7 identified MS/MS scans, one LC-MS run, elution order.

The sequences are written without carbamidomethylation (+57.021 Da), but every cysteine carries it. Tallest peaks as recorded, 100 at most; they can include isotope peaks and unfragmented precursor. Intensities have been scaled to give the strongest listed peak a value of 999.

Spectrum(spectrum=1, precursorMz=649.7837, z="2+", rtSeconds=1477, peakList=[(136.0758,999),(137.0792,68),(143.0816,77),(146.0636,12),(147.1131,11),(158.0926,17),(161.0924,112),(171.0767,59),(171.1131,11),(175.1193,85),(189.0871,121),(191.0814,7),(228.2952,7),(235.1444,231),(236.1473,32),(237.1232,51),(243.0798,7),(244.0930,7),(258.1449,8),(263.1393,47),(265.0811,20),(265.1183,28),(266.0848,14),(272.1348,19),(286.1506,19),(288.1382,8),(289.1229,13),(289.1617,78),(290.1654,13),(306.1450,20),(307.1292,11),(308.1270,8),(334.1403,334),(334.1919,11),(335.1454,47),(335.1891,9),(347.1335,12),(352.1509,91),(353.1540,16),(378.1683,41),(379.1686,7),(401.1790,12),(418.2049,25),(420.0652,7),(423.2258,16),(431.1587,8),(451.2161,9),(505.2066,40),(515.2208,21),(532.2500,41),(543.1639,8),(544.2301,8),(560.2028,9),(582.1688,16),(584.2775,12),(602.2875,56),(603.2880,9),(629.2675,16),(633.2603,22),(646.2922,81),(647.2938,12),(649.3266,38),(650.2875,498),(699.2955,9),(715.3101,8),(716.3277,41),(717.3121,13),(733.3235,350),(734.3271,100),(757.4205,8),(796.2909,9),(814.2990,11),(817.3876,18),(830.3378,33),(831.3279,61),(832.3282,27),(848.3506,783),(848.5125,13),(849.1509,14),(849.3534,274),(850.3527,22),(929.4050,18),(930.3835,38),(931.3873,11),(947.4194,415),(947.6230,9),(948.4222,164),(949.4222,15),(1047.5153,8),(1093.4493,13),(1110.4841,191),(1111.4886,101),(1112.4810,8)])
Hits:
1) STYVDSNNENR [high]
Intensity explained: 81%
Bond coverage: 9 of 10
Annotated peaks:
175.1193 y1
289.1617 y2
418.2049 y3
532.2500 y4
646.2922 y5
733.3235 y6
848.3506 y7
947.4194 y8
1110.4841 y9
189.0871 b2
352.1509 b3
451.2161 b4
158.0926 y1-NH3
272.1348 y2-NH3
401.1790 y3-NH3
515.2208 y4-NH3
629.2675 y5-NH3
715.3101 y6-H2O
830.3378 y7-H2O
831.3279 y7-NH3
929.4050 y8-H2O
1093.4493 y9-NH3
171.0767 b2-H2O
334.1403 b3-H2O
161.0924 a2
423.2258 a4
235.1444 internal-YV-CO
237.1232 internal-TY-CO
244.0930 internal-NE
263.1393 internal-YV
265.1183 internal-TY
378.1683 internal-YVD
136.0758 imm(Y)
137.0792 imm(Y) 13C
236.1473 internal-YV-CO 13C
290.1654 y2 13C
335.1454 b3-H2O 13C
353.1540 b3 13C
379.1686 internal-YVD 13C
647.2938 y5 13C
734.3271 y6 13C
832.3282 y7-NH3 13C
849.3534 y7 13C
850.3527 y7 13C2
948.4222 y8 13C
949.4222 y8 13C2
1111.4886 y9 13C

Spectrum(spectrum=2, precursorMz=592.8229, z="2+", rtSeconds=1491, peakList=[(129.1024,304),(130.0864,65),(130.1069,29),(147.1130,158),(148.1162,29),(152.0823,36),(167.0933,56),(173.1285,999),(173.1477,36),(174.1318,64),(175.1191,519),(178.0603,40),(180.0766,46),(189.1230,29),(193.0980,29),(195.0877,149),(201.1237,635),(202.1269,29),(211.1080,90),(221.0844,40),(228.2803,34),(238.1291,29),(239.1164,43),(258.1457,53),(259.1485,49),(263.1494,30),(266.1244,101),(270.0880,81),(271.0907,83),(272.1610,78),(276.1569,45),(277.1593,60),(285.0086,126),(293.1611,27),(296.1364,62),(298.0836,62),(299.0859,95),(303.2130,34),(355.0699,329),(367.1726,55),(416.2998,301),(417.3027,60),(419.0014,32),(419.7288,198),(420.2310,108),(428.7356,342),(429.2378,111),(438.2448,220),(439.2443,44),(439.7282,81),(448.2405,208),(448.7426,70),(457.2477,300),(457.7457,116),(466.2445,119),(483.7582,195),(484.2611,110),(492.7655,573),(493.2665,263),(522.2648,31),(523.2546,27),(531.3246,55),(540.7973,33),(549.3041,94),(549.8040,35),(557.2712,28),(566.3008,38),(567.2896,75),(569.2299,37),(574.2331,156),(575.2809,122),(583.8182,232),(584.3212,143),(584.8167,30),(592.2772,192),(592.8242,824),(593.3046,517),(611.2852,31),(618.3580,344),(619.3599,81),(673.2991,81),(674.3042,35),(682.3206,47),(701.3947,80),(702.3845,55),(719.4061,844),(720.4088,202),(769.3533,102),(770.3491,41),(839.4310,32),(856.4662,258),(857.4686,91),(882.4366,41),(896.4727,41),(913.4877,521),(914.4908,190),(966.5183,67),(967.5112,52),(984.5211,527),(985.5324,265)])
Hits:
1) SLAGHTSDLKR [high]
Intensity explained: 76%
Bond coverage: 10 of 10
Annotated peaks:
175.1191 y1
303.2130 y2
416.2998 y3
531.3246 y4
618.3580 y5
719.4061 y6
856.4662 y7
428.7356 y7 2+
913.4877 y8
457.2477 y8 2+
984.5211 y9
492.7655 y9 2+
549.3041 y10 2+
201.1237 b2
272.1610 b3
466.2445 b5
567.2896 b6
769.3533 b8
882.4366 b9
701.3947 y6-H2O
702.3845 y6-NH3
839.4310 y7-NH3
419.7288 y7-H2O 2+
448.2405 y8-H2O 2+
966.5183 y9-H2O
483.7582 y9-H2O 2+
540.7973 y10-NH3 2+
173.1285 a2
438.2448 a5
583.8182 parent-H2O 2+
592.8242 parent 2+
167.0933 internal-GH-CO
195.0877 internal-GH
239.1164 internal-HT
266.1244 internal-AGH
296.1364 internal-GHT
367.1726 internal-AGHT
174.1318 a2 13C
202.1269 b2 13C
417.3027 y3 13C
420.2310 y7-H2O 2+ 13C
429.2378 y7 2+ 13C
439.2443 a5 13C
448.7426 y8-H2O 2+ 13C
457.7457 y8 2+ 13C
484.2611 y9-H2O 2+ 13C
493.2665 y9 2+ 13C
549.8040 y10 2+ 13C
584.3212 parent-H2O 2+ 13C
619.3599 y5 13C
720.4088 y6 13C
857.4686 y7 13C
914.4908 y8 13C
985.5324 y9 13C

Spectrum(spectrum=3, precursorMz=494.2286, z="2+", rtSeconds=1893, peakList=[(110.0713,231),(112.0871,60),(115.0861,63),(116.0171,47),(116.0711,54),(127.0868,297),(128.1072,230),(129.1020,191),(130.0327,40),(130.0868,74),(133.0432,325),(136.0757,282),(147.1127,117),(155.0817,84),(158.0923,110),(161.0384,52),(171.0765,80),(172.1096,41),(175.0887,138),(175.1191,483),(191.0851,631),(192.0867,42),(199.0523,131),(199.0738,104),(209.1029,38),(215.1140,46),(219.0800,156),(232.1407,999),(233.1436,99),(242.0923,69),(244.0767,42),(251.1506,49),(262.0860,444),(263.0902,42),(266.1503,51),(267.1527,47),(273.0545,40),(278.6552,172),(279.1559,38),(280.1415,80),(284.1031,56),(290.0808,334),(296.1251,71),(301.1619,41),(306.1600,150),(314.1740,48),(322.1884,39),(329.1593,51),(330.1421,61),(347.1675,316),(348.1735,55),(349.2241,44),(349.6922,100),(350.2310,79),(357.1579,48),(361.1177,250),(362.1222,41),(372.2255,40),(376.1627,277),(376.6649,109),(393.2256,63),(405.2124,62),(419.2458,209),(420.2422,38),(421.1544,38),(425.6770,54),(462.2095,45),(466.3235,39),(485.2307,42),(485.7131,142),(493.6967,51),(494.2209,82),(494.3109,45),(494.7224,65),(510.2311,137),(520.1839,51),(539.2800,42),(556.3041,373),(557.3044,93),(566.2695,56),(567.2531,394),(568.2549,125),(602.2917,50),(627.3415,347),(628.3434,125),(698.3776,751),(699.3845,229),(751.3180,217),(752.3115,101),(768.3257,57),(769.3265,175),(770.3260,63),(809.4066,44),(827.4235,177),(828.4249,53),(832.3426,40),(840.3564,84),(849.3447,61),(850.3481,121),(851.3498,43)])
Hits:
1) CEAAHLMR [high]
Intensity explained: 42%
Bond coverage: 7 of 7
Annotated peaks:
175.1191 y1
306.1600 y2
419.2458 y3
556.3041 y4
278.6552 y4 2+
627.3415 y5
314.1740 y5 2+
698.3776 y6
349.6922 y6 2+
827.4235 y7
290.0808 b2
361.1177 b3
158.0923 y1-NH3
539.2800 y4-NH3
809.4066 y7-H2O
405.2124 y7-H2O 2+
133.0432 a1
262.0860 a2
485.7131 parent-NH3 2+
280.1415 internal-AAH
322.1884 internal-AHL
393.2256 internal-AAHL
110.0713 imm(H)
112.0871 imm(R-NH3)
263.0902 a2 13C
279.1559 y4 2+ 13C
362.1222 b3 13C
557.3044 y4 13C
628.3434 y5 13C
699.3845 y6 13C
828.4249 y7 13C

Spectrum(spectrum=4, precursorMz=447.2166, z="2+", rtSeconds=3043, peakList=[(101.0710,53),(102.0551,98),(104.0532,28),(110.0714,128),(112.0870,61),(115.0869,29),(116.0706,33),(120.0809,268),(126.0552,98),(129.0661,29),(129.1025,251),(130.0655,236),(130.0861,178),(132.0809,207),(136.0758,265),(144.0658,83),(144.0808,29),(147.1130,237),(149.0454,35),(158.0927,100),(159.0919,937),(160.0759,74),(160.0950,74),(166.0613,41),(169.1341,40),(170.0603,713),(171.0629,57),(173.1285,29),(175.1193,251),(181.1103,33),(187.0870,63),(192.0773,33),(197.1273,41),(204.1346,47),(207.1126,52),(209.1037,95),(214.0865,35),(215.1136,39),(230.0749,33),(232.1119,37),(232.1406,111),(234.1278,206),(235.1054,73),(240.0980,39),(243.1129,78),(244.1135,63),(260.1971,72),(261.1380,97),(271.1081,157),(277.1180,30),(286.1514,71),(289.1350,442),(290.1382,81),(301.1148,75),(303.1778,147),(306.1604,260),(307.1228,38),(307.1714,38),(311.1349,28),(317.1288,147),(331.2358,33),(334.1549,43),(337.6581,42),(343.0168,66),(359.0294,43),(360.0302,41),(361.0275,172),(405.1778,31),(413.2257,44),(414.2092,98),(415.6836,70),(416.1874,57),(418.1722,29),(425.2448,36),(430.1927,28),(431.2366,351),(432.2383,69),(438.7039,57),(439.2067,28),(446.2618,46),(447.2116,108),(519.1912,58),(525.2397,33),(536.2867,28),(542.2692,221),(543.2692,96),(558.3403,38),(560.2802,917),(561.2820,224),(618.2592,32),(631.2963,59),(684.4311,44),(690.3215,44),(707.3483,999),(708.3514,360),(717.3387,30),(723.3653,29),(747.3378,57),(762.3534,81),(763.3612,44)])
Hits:
1) WFEQAGR [high]
Intensity explained: 50%
Bond coverage: 6 of 6
Annotated peaks:
175.1193 y1
232.1406 y2
303.1778 y3
431.2366 y4
560.2802 y5
707.3483 y6
334.1549 b2
158.0927 y1-NH3
215.1136 y2-NH3
286.1514 y3-NH3
413.2257 y4-H2O
414.2092 y4-NH3
542.2692 y5-H2O
690.3215 y6-NH3
306.1604 a2
438.7039 parent-NH3 2+
129.0661 internal-AG
277.1180 internal-FE
405.1778 internal-FEQ
101.0710 imm(Q)
102.0551 imm(E)
112.0870 imm(R-NH3)
120.0809 imm(F)
159.0919 imm(W)
160.0950 imm(W) 13C
432.2383 y4 13C
439.2067 parent-NH3 2+ 13C
543.2692 y5-H2O 13C
561.2820 y5 13C
708.3514 y6 13C

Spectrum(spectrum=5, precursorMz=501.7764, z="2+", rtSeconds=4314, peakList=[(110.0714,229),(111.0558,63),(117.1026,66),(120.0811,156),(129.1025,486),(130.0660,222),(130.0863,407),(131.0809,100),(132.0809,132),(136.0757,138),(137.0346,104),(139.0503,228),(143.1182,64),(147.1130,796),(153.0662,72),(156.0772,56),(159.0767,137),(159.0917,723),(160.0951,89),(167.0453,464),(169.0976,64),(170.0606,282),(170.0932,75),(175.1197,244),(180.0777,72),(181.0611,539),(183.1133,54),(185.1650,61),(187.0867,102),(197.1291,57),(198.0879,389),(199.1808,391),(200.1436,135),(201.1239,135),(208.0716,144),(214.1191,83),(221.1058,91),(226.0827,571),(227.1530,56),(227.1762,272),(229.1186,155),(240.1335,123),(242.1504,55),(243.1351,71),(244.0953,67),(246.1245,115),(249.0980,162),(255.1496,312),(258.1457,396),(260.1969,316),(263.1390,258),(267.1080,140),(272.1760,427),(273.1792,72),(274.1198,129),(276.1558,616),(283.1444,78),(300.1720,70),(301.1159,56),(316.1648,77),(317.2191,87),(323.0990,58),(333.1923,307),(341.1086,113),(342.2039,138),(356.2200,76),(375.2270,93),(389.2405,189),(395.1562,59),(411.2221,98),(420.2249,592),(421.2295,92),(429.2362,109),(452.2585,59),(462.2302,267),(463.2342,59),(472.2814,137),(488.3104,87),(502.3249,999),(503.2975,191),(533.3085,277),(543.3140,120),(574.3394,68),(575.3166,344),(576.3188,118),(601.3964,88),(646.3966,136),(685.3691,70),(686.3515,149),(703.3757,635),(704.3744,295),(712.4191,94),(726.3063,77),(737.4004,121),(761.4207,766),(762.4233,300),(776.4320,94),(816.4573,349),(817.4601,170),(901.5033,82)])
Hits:
1) TGDQLLDLK [fairly high]
Intensity explained: 14%
Bond coverage: 7 of 8
Annotated peaks:
147.1130 y1
260.1969 y2
375.2270 y3
488.3104 y4
601.3964 y5
901.5033 y8
159.0767 b2
129.1025 y1-H2O
130.0863 y1-NH3
712.4191 y6-NH3
356.2200 y6-H2O 2+
131.0809 a2

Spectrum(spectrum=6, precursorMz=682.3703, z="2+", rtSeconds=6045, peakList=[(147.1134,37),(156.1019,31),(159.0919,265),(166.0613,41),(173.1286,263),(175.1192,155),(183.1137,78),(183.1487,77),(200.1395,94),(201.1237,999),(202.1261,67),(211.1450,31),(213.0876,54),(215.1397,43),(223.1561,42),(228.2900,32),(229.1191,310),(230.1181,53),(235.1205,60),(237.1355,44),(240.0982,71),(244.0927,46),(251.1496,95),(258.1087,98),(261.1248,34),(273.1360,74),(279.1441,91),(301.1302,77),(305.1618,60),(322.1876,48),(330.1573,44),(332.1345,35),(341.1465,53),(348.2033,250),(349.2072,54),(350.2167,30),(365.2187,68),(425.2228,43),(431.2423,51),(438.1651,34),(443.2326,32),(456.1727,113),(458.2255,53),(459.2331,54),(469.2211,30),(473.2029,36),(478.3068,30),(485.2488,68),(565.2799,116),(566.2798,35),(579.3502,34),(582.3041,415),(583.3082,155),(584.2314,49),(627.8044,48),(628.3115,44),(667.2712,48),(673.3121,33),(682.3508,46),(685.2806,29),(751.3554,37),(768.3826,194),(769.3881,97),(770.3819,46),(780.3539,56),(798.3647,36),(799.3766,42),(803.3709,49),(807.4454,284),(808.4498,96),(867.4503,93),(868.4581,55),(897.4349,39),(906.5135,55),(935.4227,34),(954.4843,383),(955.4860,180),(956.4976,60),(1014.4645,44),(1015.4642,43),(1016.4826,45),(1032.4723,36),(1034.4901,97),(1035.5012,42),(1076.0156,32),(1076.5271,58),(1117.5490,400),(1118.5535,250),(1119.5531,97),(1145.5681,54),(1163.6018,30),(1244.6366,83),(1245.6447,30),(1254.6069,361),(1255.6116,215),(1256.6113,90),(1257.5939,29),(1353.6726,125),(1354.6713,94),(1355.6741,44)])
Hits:
1) SLEQVPMTIFAK [high]
Intensity explained: 23%
Bond coverage: 7 of 11
Annotated peaks:
147.1134 y1
365.2187 y3
478.3068 y4
579.3502 y5
807.4454 y7
906.5135 y8
201.1237 b2
458.2255 b4
200.1395 y2-H2O
183.1137 b2-H2O
173.1286 a2
443.2326 internal-PMTI
202.1261 b2 13C
808.4498 y7 13C

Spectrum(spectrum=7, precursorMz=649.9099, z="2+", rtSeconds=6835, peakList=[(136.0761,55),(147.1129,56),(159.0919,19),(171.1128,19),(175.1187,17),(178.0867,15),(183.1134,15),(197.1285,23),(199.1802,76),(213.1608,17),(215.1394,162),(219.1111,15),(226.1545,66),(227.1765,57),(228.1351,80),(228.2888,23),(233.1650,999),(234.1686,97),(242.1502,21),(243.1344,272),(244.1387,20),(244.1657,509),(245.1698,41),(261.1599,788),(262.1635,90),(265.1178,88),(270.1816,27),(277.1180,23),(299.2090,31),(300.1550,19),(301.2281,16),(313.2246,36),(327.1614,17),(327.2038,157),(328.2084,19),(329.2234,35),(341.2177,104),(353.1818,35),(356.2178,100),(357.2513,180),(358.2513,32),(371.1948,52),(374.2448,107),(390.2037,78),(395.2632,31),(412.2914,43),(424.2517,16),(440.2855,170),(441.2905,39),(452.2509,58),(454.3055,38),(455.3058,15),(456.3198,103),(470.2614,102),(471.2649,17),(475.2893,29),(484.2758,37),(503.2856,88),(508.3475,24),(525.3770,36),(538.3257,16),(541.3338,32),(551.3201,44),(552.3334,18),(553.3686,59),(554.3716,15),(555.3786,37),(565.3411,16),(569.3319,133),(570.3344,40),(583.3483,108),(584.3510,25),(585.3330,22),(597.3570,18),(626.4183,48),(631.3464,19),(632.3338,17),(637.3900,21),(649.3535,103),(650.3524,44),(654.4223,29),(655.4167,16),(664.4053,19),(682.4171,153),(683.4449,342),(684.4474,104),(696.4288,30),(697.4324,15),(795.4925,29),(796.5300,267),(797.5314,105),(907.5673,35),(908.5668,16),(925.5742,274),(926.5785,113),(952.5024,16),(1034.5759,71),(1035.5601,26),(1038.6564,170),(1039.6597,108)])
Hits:
1) FLIELGAVVLPK [high]
Intensity explained: 72%
Bond coverage: 9 of 11
Annotated peaks:
147.1129 y1
244.1657 y2
357.2513 y3
456.3198 y4
626.4183 y6
683.4449 y7
796.5300 y8
925.5742 y9
1038.6564 y10
261.1599 b2
374.2448 b3
503.2856 b4
226.1545 y2-H2O
907.5673 y9-H2O
233.1650 a2
475.2893 a4
171.1128 internal-LG
199.1802 internal-LI-CO
213.1608 internal-VL
215.1394 internal-IE-CO
227.1765 internal-LI
228.1351 internal-GAV
242.1502 internal-LGA
243.1344 internal-IE
270.1816 internal-AVV
300.1550 internal-ELG
327.2038 internal-GAVV
341.2177 internal-LGAV
356.2178 internal-LIE
371.1948 internal-ELGA
234.1686 a2 13C
244.1387 internal-IE 13C
245.1698 y2 13C
262.1635 b2 13C
328.2084 internal-GAVV 13C
358.2513 y3 13C
684.4474 y7 13C
797.5314 y8 13C
908.5668 y9-H2O 13C
926.5785 y9 13C
1039.6597 y10 13C

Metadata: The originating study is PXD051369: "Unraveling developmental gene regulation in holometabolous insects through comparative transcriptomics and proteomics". The sample comes from Bombyx mori. Protease used: trypsin. Spectra were acquired by HCD fragmentation; the instrument was Orbitrap Exploris 480.